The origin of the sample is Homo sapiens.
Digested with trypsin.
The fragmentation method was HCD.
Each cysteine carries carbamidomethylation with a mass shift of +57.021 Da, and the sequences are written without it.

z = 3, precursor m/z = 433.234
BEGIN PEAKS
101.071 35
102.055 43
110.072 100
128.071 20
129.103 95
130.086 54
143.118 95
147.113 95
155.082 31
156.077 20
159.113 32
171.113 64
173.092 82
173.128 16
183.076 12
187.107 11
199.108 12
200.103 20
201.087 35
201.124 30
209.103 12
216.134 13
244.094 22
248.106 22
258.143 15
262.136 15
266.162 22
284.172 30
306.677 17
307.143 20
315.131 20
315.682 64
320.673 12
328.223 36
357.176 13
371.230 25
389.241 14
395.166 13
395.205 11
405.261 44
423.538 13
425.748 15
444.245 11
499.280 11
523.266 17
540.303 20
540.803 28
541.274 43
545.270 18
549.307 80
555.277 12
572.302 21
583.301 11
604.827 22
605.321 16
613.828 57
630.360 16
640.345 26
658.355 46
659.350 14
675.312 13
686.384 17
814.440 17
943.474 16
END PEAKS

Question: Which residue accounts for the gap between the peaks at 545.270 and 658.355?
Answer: They sit 113.085 apart, and that matches leucine or isoleucine (L/I) (residue mass 113.084).

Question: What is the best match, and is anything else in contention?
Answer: AETRSLVEQHK - confident, 99%

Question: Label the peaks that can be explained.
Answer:
y_1 147.113
y_2 284.172
y_4 541.274
y_5 640.345
y_5++ 320.673
y_9++ 549.307
y_10++ 613.828
b_2 201.087
b_5 545.270
b_6 658.355
y_1-H2O 129.103
y_1-NH3 130.086
y_2-H2O 266.162
y_3-NH3 395.205
y_4-H2O 523.266
y_4-H2O++ 262.136
y_9-H2O++ 540.303
y_10-H2O++ 604.827
y_10-NH3++ 605.321
b_2-H2O 183.076
a_2 173.092
a_6 630.360
internal SL-CO 173.128
internal SL 201.124
internal VEQ 357.176
internal EQH 395.166
imm Q 101.071
imm E 102.055
imm H 110.072

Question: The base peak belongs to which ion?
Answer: The peak at m/z 110.072 is imm H: the immonium ion of histidine.

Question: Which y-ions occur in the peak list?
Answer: y1, y2, y4, y5, y9 and y10.